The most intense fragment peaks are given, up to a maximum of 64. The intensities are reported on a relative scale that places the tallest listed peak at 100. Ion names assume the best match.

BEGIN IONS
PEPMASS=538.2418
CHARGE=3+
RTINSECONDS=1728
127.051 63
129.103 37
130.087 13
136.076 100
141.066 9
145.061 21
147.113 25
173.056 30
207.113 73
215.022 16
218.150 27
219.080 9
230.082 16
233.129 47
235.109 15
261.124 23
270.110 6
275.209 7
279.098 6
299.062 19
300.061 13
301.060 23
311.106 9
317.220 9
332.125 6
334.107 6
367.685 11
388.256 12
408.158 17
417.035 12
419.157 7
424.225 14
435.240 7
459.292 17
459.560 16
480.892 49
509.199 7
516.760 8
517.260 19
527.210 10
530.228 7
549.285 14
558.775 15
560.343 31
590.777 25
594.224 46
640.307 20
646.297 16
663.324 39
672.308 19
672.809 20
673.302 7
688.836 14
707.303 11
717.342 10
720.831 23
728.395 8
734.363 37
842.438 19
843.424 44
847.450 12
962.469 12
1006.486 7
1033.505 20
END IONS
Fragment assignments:
  129.103 y1-H2O
  130.087 y1-NH3
  136.076 Imm-Y
  145.061 a2
  147.113 y1
  173.056 b2
  270.110 b3
  275.209 y2
  334.107 int. M(ox)AD
  367.685 y6^2
  408.158 int. PYM(ox)
  424.225 y7^2
  435.240 y3
  480.892 y12^3
  517.260 y9^2
  549.285 y4
  558.775 y10-CH4SO^2
  590.777 y10^2
  594.224 int. PYM(ox)AD
  640.307 y11-CH4SO^2
  646.297 y5-NH3
  663.324 y5
  672.308 y11^2
  672.809 y11^2 isotope
  688.836 y12-CH4SO^2
  707.303 int. PYM(ox)ADI
  717.342 y6-NH3
  720.831 y12^2
  734.363 y6
  847.450 y7
  962.469 y8
  1033.505 y9
Leading candidate: GDPYM(ox)ADIANNC(cam)KK
ID confidence: almost certain
Modified residues: oxidation on M5 and carbamidomethylation on C12; Monoisotopic mass: 1611.7021 Da; Share of listed intensity explained: 54%; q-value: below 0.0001; Species: Ectocarpus siliculosus; Residues the ladder does not order: G1-D2

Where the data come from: Sample from Ectocarpus siliculosus. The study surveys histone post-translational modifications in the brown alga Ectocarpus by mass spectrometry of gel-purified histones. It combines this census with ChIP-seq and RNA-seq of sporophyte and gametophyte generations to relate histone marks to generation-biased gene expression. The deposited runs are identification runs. The sample: strain: Ec32; material: histones from isolated nuclei; extract: acid-extracted histones, SDS-PAGE gel band, protease digest. Digestion of the proteins employed trypsin. MS2 spectra: HCD, acquired on Q Exactive HF-X.